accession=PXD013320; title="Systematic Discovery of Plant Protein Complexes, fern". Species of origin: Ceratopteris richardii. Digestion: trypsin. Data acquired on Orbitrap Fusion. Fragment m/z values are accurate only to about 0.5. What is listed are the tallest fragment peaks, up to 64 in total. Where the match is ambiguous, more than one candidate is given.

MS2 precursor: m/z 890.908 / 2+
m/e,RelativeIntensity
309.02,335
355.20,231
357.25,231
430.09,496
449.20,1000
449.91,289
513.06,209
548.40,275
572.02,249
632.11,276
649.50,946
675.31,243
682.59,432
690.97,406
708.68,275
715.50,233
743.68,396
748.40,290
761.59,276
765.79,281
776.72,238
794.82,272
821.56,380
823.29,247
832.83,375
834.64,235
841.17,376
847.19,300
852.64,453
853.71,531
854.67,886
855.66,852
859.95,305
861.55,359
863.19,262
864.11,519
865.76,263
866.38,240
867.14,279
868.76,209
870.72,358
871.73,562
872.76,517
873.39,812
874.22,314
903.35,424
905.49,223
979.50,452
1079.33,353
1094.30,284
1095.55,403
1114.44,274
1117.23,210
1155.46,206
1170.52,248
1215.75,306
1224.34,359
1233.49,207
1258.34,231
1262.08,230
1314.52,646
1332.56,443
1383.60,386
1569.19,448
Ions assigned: 449.20 y4, 548.40 y5, 649.50 y6, 979.50 y9, 1094.30 y10, 1233.49 b11, 1332.56 b12, 1114.44 b10-H2O, 1314.52 b12-H2O
Sequence: VLEESEDDSQTVSQSK
Est. probability: 0.90
Modified residues: none; Molecular formula: C71H117N19O34; Calculated monoisotopic mass: 1779.8010 Da; Share of listed intensity explained: 19%; Taxon: Ceratopteris richardii; Order taken from the database: V1-E6, D8-Q10, S13-K16